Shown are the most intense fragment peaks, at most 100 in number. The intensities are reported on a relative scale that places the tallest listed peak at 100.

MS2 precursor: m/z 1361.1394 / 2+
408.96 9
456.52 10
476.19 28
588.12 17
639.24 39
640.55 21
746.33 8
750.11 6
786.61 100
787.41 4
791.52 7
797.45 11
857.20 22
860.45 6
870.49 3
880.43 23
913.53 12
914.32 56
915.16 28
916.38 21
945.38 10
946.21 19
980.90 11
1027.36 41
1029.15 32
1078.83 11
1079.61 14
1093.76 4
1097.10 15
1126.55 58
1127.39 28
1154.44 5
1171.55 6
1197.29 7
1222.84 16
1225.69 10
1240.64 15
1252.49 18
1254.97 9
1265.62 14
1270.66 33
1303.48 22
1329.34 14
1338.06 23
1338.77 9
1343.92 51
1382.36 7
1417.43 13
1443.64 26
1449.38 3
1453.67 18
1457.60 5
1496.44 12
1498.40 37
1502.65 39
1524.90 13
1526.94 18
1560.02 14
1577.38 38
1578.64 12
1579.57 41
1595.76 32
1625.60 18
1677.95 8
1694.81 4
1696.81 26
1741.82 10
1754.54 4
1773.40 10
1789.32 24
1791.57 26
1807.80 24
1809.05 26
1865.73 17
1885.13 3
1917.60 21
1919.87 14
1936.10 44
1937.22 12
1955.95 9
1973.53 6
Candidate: DYLNEGAM(+15.99)ADTADLVVLGAFYGQGSK, probability 0.99
Chemical formula: C119H181N29O42S; Explained intensity: 40%; Cleavages seen: 12 of 25; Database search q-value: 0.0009; Precursor neutral mass: 2720.264 Da; Order not fixed by the main ion series: D1-D10, G22-K26
Explained peaks: {"y5": 476.19, "y6": 639.24, "b7-NH3": 746.33, "y7": 786.61, "y7 iso1": 787.41, "y8": 857.20, "y9": 914.32, "y9 iso1": 915.16, "y10": 1027.36, "y11": 1126.55, "y11 iso1": 1127.39, "b11": 1197.29, "y12": 1225.69, "y13": 1338.77, "y14": 1453.67, "b14": 1496.44, "y15": 1524.90, "b15-NH3": 1578.64, "b15": 1595.76, "y16": 1625.60, "b16": 1694.81, "b17": 1807.80, "b19": 1936.10, "b19 iso1": 1937.22}

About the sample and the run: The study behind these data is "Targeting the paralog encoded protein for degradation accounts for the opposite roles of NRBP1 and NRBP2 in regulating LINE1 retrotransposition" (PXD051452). The sample comes from Homo sapiens. Sample conditions: strain: MCF-7; material: cells; extract: immunoprecipitate, in-gel trypsin digest. For digestion, trypsin was used. Low-resolution MS/MS; allow 0.5 m/z on fragment masses.